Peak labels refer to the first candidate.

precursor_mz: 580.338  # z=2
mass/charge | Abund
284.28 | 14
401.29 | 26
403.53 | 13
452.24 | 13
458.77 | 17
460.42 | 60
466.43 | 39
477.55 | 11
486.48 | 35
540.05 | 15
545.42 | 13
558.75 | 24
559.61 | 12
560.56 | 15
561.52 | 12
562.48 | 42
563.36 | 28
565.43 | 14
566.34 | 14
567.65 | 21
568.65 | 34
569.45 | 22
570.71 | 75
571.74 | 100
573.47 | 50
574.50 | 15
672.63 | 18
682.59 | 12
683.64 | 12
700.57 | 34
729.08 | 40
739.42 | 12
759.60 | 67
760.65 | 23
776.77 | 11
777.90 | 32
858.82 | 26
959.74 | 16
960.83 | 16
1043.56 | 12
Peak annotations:
* 284.28 = b3-H2O
* 401.29 = b4
* 460.42 = y4
* 477.55 = y9-H2O^2
* 486.48 = y9^2
* 571.74 = prec-H2O^2
* 573.47 = y5
* 574.50 = y5 13C
* 672.63 = y6
* 682.59 = b7-H2O
* 700.57 = b7
* 759.60 = y7
* 760.65 = y7 13C
Top candidate: TSLVSVIGDLR
Match confidence: 99%
Alternatives: n/a
PTMs: none; Calculated mass: 1158.6608 Da; Intensity explained: 44%; Backbone bonds with an ion: 5 of 10; Residues the ladder does not order: T1-S2, L3-V4, G8-R11

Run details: Taxonomy: Selaginella moellendorffii. Sample details: run type: fraction series; material: green tissue; extract: native protein extract, size exclusion chromatography; fraction: SEC fraction 12. Enzyme used for proteolysis: trypsin. Measurements were performed with Orbitrap Fusion Lumos as the instrument. Fragment tolerance: 0.5 m/z.